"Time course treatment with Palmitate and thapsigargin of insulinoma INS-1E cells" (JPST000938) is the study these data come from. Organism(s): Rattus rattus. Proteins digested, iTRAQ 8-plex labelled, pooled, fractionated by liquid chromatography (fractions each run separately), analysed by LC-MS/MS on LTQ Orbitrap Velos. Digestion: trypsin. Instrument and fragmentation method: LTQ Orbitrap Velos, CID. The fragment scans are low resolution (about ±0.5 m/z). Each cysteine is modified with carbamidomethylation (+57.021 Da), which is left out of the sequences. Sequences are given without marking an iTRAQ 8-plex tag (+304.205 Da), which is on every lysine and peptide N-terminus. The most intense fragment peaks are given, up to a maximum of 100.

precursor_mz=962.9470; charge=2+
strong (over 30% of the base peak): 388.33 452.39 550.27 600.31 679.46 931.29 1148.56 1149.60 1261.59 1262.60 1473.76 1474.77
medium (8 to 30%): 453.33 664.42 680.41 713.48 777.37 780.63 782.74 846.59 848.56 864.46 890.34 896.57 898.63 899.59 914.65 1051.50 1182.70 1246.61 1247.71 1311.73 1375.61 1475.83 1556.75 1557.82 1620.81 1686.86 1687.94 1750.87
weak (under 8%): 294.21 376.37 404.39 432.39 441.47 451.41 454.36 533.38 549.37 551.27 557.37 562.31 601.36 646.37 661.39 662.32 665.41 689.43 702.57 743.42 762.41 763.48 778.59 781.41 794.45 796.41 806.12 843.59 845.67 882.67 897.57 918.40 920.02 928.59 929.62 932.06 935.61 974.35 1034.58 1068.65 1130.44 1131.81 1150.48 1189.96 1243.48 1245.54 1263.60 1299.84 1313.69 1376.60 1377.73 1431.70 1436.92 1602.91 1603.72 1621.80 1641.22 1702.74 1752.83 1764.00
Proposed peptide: M(ox)PDLPGAEDEPYDR
Assignment confidence: almost certain, 99%
Also possible: none
Modified residues: oxidation on M1
Explained intensity: 55%
Cleavages seen: 10 of 13
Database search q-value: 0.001
Peak annotations:
- 452.39: b1+
- 533.38: y4-NH3+
- 549.37: b2+
- 550.27: y4+
- 551.27: y4+ isotope
- 646.37: b3-H2O+
- 661.39: y5-H2O+
- 664.42: b3+
- 665.41: b3+ isotope
- 679.46: y5+
- 680.41: y5+ isotope
- 777.37: b4+
- 794.45: y6+
- 846.59: a5+
- 931.29: b6+
- 1034.58: y9-NH3+
- 1051.50: y9+
- 1130.44: y10-H2O+
- 1148.56: y10+
- 1149.60: y10+ isotope
- 1243.48: y11-H2O+
- 1246.61: b9+
- 1261.59: y11+
- 1262.60: y11+ isotope
- 1375.61: b10+
- 1473.76: y13+
- 1474.77: y13+ isotope
- 1750.87: b13+